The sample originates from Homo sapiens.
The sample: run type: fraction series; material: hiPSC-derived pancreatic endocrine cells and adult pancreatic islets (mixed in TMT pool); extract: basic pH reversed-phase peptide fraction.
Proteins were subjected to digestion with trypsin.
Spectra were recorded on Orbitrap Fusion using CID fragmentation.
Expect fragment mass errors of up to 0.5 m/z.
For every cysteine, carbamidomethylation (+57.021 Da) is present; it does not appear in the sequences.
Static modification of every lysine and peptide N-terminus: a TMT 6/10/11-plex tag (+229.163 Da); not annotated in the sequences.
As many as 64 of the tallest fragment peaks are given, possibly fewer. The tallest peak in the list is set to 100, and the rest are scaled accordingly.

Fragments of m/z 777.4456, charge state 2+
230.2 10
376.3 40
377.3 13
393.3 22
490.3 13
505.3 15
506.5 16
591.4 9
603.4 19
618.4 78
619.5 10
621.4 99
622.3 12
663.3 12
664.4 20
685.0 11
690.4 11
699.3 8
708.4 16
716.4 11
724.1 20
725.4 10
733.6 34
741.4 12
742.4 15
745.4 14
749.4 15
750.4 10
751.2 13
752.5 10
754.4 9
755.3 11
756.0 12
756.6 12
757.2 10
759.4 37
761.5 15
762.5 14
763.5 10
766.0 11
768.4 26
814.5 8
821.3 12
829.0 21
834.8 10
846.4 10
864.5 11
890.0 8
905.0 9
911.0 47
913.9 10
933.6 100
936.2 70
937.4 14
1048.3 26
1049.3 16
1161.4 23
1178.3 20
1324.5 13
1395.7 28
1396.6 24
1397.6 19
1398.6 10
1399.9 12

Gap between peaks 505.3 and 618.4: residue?
The observed gap, 113.1, agrees with the residue mass of leucine or isoleucine (L/I), 113.1.

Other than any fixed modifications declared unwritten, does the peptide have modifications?
No reportable modification.

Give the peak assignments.
y1 at 376.3 | y2 at 505.3 | y3 at 618.4 | y4 at 733.6 | y5 at 846.4 | y6 at 933.6 | b1 at 393.3 | b2 at 506.5 | b3 at 621.4 | b4 at 708.4 | b5 at 821.3 | b6 at 936.2 | y4-NH3 at 716.4 | b3-H2O at 603.4 | b4-H2O at 690.4 | precursor-H2O²⁺ at 768.4 | y1 isotope at 377.3 | y3 isotope at 619.5 | b3 isotope at 622.3 | b6 isotope at 937.4

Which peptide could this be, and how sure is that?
{"YIDSIDLEK": "99%"}

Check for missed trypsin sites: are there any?
Count: 0.